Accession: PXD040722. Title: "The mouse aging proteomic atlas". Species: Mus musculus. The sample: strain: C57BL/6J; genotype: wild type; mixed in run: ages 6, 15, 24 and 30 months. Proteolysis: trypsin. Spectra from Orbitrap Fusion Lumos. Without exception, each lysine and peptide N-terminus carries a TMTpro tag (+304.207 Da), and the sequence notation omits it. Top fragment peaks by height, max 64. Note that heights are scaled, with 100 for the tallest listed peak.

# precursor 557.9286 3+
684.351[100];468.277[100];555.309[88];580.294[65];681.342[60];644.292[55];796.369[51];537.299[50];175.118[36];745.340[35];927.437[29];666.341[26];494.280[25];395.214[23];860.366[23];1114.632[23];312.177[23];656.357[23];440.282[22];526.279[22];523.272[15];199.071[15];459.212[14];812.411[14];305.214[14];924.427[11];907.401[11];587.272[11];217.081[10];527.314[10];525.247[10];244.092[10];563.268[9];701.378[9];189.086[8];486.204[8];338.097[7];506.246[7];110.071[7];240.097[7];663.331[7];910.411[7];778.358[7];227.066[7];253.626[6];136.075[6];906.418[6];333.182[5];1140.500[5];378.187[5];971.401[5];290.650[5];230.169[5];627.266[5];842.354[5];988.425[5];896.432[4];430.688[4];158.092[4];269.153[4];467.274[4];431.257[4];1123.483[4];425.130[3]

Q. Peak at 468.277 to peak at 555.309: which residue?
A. The gap amounts to 87.032; the matching residue is serine (S) at residue mass 87.032.

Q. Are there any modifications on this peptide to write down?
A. Yes. What should be reported: oxidation on M9.

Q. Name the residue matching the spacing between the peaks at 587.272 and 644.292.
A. The observed gap, 57.020, agrees with the residue mass of glycine (G), 57.021.

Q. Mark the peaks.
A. 175.118 = y1 | 312.177 = y2 | 459.212 = y3 | 587.272 = y4 | 644.292 = y5 | 745.340 = y6 | 860.366 = y7 | 430.688 = y7(2+) | 988.425 = y8 | 468.277 = b1 | 555.309 = b2 | 684.351 = b3 | 812.411 = b4 | 927.437 = b5 | 158.092 = y1-17 | 395.214 = y3-64 | 523.272 = y4-64 | 580.294 = y5-64 | 627.266 = y5-17 | 681.342 = y6-64 | 796.369 = y7-64 | 842.354 = y7-18 | 924.427 = y8-64 | 971.401 = y8-17 | 486.204 = y8-17(2+) | 1140.500 = y10-64 | 537.299 = b2-18 | 666.341 = b3-18 | 910.411 = b5-17 | 440.282 = a1 | 527.314 = a2 | 656.357 = a3 | 189.086 = int(SE-28) | 199.071 = int(SE-18) | 217.081 = int(SE) | 244.092 = int(QD) | 110.071 = H immonium | 136.075 = Y immonium | 305.214 = whole tag

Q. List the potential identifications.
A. YSEQDTGQM[+15.9949]HR (confidence 99%)